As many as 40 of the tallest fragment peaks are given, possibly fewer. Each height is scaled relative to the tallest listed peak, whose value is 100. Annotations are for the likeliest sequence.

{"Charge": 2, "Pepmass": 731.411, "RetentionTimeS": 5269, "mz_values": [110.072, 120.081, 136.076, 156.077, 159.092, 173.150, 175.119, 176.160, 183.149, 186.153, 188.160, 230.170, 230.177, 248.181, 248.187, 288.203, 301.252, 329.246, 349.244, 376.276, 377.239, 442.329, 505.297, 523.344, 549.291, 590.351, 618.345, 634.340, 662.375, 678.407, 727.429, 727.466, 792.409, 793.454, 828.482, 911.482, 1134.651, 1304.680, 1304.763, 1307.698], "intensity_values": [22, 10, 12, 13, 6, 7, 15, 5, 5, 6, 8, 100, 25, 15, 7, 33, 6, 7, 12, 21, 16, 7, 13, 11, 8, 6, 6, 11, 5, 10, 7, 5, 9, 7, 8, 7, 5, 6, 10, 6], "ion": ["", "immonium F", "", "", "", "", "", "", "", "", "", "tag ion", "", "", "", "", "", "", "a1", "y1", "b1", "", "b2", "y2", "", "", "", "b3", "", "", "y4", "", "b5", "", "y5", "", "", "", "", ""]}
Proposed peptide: [+229.1629]-FQETGFFK[+229.1629]
Reliability: very strong
PTMs: a TMT 6/10/11-plex tag on the N-terminus and a TMT 6/10/11-plex tag on K8
Calculated monoisotopic mass: 1460.8069 Da
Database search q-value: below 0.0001
Protein match: STAM-binding protein (STAMBP, O95630)
Location: 371-378
Taxon: Homo sapiens
Residues whose order the peaks leave open: none

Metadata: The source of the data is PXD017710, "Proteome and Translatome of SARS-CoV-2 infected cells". This sample is of Homo sapiens origin. Conditions of this sample: run type: fraction series; material: cells; fraction: 6. The proteins were cleaved with trypsin. Fragmentation was carried out by HCD, with Q Exactive HF as the instrument.